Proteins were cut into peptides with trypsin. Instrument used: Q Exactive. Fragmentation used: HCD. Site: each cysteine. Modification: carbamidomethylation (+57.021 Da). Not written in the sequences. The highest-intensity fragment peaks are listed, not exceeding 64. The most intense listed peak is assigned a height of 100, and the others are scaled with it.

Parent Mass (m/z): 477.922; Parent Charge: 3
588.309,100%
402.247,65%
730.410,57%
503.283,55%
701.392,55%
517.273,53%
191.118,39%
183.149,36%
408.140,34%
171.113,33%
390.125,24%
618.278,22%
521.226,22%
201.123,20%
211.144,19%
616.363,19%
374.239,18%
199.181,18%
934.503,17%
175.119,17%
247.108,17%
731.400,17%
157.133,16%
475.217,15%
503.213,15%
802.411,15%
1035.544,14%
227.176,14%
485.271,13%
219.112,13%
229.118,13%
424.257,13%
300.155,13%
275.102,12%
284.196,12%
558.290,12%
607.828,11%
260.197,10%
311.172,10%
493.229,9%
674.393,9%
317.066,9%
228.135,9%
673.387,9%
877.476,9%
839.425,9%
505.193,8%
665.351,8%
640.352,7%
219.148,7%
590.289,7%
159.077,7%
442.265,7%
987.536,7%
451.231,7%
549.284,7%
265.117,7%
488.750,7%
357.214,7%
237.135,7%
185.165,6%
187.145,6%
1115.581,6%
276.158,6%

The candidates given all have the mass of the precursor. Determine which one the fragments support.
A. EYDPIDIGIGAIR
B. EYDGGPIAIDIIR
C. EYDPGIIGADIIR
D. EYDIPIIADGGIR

EYDIPIIADGGIR, candidate D. Number of matched b and y ions: 4 for A, 2 for B, 3 for C and 8 for D.

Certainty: very strong, 99%
Peak assignments:
m/z 175.119: y1
m/z 228.135: int. GGI
m/z 265.117: a2
m/z 275.102: b2-H2O
m/z 300.155: int. IAD
m/z 402.247: y4
m/z 408.140: b3
m/z 493.229: a4
m/z 503.213: b4-H2O
m/z 517.273: y5
m/z 521.226: b4
m/z 588.309: y6
m/z 618.278: b5
m/z 701.392: y7
Probably mixed in: AVILTGFGGIENLK [z=3] - b2 171.113, y2 260.197, b3 284.196, y3 374.239, y4 503.283, y5 616.363, y6 673.387, y7 730.410, y8 877.476, y9 934.503, y10 1035.544